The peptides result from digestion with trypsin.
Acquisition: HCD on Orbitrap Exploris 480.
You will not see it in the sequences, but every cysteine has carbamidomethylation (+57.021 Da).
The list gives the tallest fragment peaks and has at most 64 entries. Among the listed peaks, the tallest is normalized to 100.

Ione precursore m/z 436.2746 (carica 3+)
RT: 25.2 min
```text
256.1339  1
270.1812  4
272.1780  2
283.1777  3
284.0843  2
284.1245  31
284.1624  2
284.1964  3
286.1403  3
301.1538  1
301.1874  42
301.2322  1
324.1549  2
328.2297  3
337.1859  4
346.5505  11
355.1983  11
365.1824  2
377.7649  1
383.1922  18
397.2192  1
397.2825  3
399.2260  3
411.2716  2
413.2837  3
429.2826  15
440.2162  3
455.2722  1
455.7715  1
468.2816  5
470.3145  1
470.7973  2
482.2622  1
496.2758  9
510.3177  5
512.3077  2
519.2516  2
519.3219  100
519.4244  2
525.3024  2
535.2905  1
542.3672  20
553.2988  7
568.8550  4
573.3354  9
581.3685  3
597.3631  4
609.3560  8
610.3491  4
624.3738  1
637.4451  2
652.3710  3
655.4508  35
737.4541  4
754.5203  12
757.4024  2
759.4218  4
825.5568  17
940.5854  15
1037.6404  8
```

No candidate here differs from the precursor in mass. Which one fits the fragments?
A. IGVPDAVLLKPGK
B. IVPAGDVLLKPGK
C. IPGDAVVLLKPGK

Answer: A

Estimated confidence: 99%
Identified fragments:
b3: 270.1812
y3-H2O: 283.1777
int(PDA): 284.1245
y3-NH3: 284.1624
int(AVL): 284.1964
int(DAV): 286.1403
y3: 301.1874
y6^2: 328.2297
y10^3: 346.5505
y7^2: 377.7649
int(VPDA): 383.1922
int(AVLL): 397.2825
int(DAVL): 399.2260
y4-H2O: 411.2716
y8^2: 413.2837
y4: 429.2826
y9^2: 470.7973
b5: 482.2622
int(PDAVL): 496.2758
y10-H2O^2: 510.3177
y10^2: 519.3219
a6: 525.3024
b6-H2O: 535.2905
y5: 542.3672
b6: 553.2988
y11^2: 568.8550
y12^2: 597.3631
a7: 624.3738
b7: 652.3710
y6: 655.4508
y7: 754.5203
y8: 825.5568
y9: 940.5854
y10: 1037.6404